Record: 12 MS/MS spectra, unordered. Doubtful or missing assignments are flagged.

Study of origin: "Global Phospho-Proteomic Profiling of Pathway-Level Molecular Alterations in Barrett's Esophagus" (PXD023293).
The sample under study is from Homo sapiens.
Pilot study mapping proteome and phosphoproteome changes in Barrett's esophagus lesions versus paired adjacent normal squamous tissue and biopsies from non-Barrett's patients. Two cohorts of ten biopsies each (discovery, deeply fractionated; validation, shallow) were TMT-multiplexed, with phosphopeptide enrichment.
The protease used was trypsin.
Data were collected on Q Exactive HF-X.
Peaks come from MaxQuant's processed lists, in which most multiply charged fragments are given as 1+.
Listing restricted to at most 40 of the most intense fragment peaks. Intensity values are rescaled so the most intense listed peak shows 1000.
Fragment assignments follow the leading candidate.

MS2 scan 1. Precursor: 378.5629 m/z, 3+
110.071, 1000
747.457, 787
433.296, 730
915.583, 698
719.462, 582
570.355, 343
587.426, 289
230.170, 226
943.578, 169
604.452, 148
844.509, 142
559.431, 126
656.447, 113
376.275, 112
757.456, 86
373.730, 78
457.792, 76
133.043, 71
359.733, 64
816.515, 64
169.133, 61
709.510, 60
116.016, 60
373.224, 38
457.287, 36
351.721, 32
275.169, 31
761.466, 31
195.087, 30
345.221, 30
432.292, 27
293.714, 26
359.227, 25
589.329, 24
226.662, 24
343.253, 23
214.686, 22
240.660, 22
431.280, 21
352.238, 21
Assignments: none
Peptide: no peptide assigned

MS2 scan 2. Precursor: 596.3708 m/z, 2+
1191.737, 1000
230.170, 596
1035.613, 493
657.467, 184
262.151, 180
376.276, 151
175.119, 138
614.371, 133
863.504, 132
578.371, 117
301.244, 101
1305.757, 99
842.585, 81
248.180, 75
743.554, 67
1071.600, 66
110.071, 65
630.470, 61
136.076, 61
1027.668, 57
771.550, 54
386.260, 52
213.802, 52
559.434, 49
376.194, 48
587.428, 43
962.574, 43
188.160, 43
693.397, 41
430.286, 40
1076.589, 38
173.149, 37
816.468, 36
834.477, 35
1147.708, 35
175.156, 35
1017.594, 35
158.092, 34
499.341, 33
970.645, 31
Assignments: none
Peptide: not identified

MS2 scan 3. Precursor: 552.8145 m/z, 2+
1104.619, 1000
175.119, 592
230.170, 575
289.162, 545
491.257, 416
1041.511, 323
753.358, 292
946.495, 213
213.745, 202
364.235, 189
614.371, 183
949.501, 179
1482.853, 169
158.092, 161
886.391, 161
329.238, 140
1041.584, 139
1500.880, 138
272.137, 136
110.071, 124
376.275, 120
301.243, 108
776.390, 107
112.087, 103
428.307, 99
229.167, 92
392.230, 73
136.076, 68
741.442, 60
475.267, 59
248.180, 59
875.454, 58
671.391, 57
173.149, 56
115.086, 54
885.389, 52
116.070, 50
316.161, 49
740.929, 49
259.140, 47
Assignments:
- 175.119: y1
- 491.257: y5
- 776.390: y8
- 329.238: b1
- 428.307: b2
- 614.371: b4
- 671.391: b5
- 158.092: y1-NH3
- 259.140: y2-NH3
- 316.161: y3-NH3
- 301.243: a1
- 1104.619: precursor
- 112.087: immonium R-NH3
- 230.170: whole tag
Peptide: [TMT6plex]-VVADGTGTR
Reliability: 85%
Not ruled out: anything else (15%)

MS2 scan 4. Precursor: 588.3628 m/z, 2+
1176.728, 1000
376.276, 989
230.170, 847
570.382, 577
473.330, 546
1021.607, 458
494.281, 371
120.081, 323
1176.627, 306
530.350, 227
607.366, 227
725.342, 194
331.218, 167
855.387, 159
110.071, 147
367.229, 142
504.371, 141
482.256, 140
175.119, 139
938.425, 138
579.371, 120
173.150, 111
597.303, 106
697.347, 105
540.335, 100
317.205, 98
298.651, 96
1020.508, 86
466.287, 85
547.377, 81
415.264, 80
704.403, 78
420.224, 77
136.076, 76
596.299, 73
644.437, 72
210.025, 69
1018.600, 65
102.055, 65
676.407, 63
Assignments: none
Peptide: not identified

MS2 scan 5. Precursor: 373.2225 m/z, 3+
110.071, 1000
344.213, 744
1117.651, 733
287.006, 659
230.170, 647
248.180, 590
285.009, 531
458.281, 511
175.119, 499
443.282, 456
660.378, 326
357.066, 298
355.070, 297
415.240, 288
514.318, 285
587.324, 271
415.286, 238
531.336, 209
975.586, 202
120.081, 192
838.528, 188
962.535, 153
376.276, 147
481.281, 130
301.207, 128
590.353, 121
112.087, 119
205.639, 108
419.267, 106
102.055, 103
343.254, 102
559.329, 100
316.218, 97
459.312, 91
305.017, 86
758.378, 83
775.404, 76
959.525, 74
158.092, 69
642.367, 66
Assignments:
- 175.119: y1
- 531.336: y4
- 660.378: y5
- 775.404: y6
- 343.254: b1
- 458.281: b2
- 587.324: b3
- 158.092: y1-NH3
- 415.240: y3-NH3
- 642.367: y5-H2O
- 758.378: y6-NH3
- 559.329: a3
- 1117.651: precursor
- 102.055: immonium E
- 112.087: immonium R-NH3
- 230.170: whole tag
Peptide: [TMT6plex]-LDEVTRR
Reliability: 75%
Not ruled out: anything else (25%)

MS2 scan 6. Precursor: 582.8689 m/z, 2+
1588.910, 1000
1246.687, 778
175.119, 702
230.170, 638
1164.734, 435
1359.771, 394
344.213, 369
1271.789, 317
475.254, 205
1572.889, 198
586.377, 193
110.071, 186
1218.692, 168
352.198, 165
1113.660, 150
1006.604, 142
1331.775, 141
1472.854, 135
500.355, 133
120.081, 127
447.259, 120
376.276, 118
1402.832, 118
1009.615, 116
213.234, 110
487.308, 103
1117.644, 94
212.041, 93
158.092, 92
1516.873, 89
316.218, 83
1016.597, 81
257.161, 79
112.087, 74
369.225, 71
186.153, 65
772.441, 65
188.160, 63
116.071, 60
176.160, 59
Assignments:
- 175.119: y1
- 369.225: y3
- 487.308: b3
- 586.377: b4
- 158.092: y1-NH3
- 352.198: y3-NH3
- 1164.734: precursor
- 112.087: immonium R-NH3
- 230.170: whole tag
Peptide: [TMT6plex]-SAVVPLPPR
Reliability: 65%
Not ruled out: anything else (35%)

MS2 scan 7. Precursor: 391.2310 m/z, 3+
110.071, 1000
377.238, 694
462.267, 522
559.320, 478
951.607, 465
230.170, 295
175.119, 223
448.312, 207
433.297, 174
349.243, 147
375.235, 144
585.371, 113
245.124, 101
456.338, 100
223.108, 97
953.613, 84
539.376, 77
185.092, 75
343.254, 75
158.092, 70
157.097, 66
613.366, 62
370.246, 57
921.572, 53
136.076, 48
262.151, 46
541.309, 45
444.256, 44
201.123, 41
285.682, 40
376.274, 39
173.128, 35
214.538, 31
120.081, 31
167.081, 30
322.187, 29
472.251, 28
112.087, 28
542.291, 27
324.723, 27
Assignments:
- 175.119: y1
- 262.151: y2
- 375.235: y3
- 462.267: y4
- 559.320: y5
- 377.238: b1
- 613.366: b3
- 158.092: y1-NH3
- 245.124: y2-NH3
- 444.256: y4-H2O
- 541.309: y5-H2O
- 542.291: y5-NH3
- 349.243: a1
- 448.312: a2
- 585.371: a3
- 157.097: internal-PS-CO
- 167.081: internal-PS-H2O
- 173.128: internal-SL-CO
- 185.092: internal-PS
- 201.123: internal-SL
- 110.071: immonium H
- 112.087: immonium R-NH3
- 120.081: immonium F
- 230.170: whole tag
Peptide: [TMT6plex]-FVHPSLSR
Reliability: 95%

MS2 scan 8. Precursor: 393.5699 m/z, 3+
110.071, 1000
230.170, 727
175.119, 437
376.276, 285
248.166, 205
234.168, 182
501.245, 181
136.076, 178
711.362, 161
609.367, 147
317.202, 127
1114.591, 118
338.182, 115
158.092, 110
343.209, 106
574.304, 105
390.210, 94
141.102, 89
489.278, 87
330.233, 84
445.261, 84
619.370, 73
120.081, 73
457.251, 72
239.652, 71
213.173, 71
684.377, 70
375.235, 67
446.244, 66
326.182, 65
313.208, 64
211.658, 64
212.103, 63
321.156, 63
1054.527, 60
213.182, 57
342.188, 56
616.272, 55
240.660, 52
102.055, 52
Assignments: none
Peptide: no peptide assigned

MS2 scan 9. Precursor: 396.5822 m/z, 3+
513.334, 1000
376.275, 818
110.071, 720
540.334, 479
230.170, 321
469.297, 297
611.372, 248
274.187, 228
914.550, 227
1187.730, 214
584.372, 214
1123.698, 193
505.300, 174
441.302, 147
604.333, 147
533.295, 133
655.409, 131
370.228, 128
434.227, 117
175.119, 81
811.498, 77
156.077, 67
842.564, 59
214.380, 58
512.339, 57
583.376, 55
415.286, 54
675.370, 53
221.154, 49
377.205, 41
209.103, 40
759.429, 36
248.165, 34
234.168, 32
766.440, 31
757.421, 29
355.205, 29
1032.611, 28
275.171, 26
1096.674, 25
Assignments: none
Peptide: no peptide assigned

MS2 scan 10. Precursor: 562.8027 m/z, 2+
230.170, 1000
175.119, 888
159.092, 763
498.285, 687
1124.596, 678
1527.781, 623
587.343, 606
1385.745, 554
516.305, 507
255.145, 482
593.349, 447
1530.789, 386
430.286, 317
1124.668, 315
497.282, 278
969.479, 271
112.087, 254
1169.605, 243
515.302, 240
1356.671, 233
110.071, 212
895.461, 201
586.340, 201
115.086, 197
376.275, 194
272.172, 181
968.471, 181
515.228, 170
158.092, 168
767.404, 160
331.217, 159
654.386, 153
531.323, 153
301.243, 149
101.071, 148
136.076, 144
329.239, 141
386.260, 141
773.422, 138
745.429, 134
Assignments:
- 175.119: y1
- 331.217: b1
- 430.286: b2
- 593.349: b3
- 158.092: y1-NH3
- 515.228: y4-NH3
- 1124.596: precursor
- 112.087: immonium R-NH3
- 136.076: immonium Y
- 230.170: whole tag
Peptide: [TMT6plex]-TVYPMER
Reliability: 30%
Not ruled out: anything else (70%)

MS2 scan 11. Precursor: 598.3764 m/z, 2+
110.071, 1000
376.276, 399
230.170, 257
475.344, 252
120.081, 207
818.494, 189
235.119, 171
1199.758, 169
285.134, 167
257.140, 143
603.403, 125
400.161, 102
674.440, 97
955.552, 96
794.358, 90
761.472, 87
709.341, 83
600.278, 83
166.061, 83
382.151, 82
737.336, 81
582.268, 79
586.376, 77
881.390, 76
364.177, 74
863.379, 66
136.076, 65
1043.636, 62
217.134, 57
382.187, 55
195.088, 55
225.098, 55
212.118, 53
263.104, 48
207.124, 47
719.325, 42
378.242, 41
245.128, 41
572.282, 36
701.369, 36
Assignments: none
Peptide: no peptide assigned

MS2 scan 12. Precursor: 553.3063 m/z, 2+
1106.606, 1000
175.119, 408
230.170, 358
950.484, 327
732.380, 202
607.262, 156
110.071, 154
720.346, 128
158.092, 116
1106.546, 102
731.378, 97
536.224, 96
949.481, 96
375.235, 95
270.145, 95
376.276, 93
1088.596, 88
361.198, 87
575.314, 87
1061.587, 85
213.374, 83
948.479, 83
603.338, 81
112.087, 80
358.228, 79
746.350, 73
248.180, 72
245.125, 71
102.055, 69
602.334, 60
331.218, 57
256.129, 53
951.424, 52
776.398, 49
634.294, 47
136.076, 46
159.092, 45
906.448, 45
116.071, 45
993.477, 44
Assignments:
- 175.119: y1
- 375.235: y3
- 575.314: y5
- 331.218: b1
- 602.334: b4
- 731.378: b5
- 158.092: y1-NH3
- 245.125: y2-NH3
- 102.055: immonium E
- 112.087: immonium R-NH3
- 230.170: whole tag
Peptide: [TMT6plex]-TAEAELSR
Reliability: 70%
Not ruled out: anything else (30%)